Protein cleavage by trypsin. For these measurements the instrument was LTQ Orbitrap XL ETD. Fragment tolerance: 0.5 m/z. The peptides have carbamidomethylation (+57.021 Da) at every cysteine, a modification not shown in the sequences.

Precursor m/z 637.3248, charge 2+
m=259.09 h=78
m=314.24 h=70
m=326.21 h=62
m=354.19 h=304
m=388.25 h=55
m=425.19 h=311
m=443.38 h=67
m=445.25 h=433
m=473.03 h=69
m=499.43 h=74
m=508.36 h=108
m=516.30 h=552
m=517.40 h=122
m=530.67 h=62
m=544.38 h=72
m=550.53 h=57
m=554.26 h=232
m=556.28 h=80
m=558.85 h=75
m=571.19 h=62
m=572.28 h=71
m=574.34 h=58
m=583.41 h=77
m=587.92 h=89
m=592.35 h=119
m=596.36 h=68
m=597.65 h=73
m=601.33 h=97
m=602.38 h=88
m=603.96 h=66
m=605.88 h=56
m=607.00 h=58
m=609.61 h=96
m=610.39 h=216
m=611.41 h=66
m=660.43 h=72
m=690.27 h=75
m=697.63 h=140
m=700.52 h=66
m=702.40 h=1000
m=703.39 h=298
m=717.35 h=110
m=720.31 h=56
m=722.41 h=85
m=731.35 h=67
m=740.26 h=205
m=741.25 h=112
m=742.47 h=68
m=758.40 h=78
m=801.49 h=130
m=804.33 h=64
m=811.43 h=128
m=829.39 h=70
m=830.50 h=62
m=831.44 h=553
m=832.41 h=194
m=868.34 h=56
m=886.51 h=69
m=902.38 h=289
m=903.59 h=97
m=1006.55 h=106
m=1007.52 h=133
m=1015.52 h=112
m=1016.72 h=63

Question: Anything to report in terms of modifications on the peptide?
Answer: No, nothing to report.

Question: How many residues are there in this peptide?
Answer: It has 11 residues.

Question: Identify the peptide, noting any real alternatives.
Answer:
* EELAEWAGLQK	99%

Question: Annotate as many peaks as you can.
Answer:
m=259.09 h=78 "b2"
m=314.24 h=70 "unassigned"
m=326.21 h=62 "unassigned"
m=354.19 h=304 "b3-H2O"
m=388.25 h=55 "y3"
m=425.19 h=311 "b4-H2O"
m=443.38 h=67 "unassigned"
m=445.25 h=433 "y4"
m=473.03 h=69 "unassigned"
m=499.43 h=74 "unassigned"
m=508.36 h=108 "y9^2"
m=516.30 h=552 "y5"
m=517.40 h=122 "y5 13C"
m=530.67 h=62 "unassigned"
m=544.38 h=72 "unassigned"
m=550.53 h=57 "unassigned"
m=554.26 h=232 "b5-H2O"
m=556.28 h=80 "unassigned"
m=558.85 h=75 "unassigned"
m=571.19 h=62 "unassigned"
m=572.28 h=71 "b5"
m=574.34 h=58 "unassigned"
m=583.41 h=77 "unassigned"
m=587.92 h=89 "unassigned"
m=592.35 h=119 "unassigned"
m=596.36 h=68 "unassigned"
m=597.65 h=73 "unassigned"
m=601.33 h=97 "unassigned"
m=602.38 h=88 "unassigned"
m=603.96 h=66 "unassigned"
m=605.88 h=56 "unassigned"
m=607.00 h=58 "unassigned"
m=609.61 h=96 "unassigned"
m=610.39 h=216 "unassigned"
m=611.41 h=66 "unassigned"
m=660.43 h=72 "unassigned"
m=690.27 h=75 "unassigned"
m=697.63 h=140 "unassigned"
m=700.52 h=66 "unassigned"
m=702.40 h=1000 "y6"
m=703.39 h=298 "y6 13C"
m=717.35 h=110 "unassigned"
m=720.31 h=56 "unassigned"
m=722.41 h=85 "unassigned"
m=731.35 h=67 "unassigned"
m=740.26 h=205 "b6-H2O"
m=741.25 h=112 "b6-H2O 13C"
m=742.47 h=68 "unassigned"
m=758.40 h=78 "b6"
m=801.49 h=130 "unassigned"
m=804.33 h=64 "unassigned"
m=811.43 h=128 "b7-H2O"
m=829.39 h=70 "b7"
m=830.50 h=62 "unassigned"
m=831.44 h=553 "y7"
m=832.41 h=194 "y7 13C"
m=868.34 h=56 "b8-H2O"
m=886.51 h=69 "b8"
m=902.38 h=289 "y8"
m=903.59 h=97 "unassigned"
m=1006.55 h=106 "unassigned"
m=1007.52 h=133 "unassigned"
m=1015.52 h=112 "y9"
m=1016.72 h=63 "unassigned"

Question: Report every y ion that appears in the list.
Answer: y3, y4, y5, y6, y7, y8 and y9.